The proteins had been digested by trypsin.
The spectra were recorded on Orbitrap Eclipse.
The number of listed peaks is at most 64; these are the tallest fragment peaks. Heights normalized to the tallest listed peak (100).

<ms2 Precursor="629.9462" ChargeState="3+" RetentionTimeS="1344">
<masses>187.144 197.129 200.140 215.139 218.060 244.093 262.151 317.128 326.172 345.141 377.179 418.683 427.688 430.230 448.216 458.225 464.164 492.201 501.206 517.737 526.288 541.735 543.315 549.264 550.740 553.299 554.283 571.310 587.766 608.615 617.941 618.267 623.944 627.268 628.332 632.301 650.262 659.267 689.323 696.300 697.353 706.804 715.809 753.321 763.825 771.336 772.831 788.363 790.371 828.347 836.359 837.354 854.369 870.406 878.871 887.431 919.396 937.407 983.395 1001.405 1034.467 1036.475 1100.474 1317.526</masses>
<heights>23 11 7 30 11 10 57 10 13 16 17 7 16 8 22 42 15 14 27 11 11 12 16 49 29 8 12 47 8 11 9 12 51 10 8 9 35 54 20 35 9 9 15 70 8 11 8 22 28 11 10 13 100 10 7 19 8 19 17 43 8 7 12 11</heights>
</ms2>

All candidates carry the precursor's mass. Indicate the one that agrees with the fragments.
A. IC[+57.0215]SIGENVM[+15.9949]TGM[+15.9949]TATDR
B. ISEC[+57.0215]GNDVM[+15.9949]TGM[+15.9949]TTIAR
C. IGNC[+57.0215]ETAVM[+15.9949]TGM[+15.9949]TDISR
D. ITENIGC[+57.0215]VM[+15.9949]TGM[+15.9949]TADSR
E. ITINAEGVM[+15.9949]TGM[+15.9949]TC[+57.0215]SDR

It is D, ITENIGC[+57.0215]VM[+15.9949]TGM[+15.9949]TADSR. Looking at matched b and y ions, we get 0 for A, 0 for B, 1 for C, 24 for D and 3 for E.

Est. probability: 99%
Fragment ions:
mz,ion
262.151,y2
377.179,y3
448.216,y4
549.264,y5
696.300,y6
753.321,y7
854.369,y8
427.688,y8++
1001.405,y9
501.206,y9++
1100.474,y10
550.740,y10++
1317.526,y12
659.267,y12++
715.809,y13++
772.831,y14++
837.354,y15++
215.139,b2
458.225,b4
571.310,b5
628.332,b6
788.363,b7
887.431,b8
1034.467,b9
632.301,y6-CH4SO
689.323,y7-CH4SO
790.371,y8-CH4SO
836.359,y8-H2O
418.683,y8-H2O++
937.407,y9-CH4SO
983.395,y9-H2O
492.201,y9-H2O++
1036.475,y10-CH4SO
541.735,y10-H2O++
627.268,y12-CH4SO++
650.262,y12-H2O++
706.804,y13-H2O++
763.825,y14-H2O++
828.347,y15-H2O++
878.871,y16-H2O++
197.129,b2-H2O
326.172,b3-H2O
553.299,b5-H2O
554.283,b5-NH3
771.336,b7-NH3
870.406,b8-NH3
187.144,a2
430.230,a4
543.315,a5
608.615,precursor-CH4SO+++
623.944,precursor-H2O+++
218.060,internal GC[+57.0215]
244.093,internal EN
317.128,internal GC[+57.0215]V
345.141,internal TEN
464.164,internal GC[+57.0215]VM[+15.9949]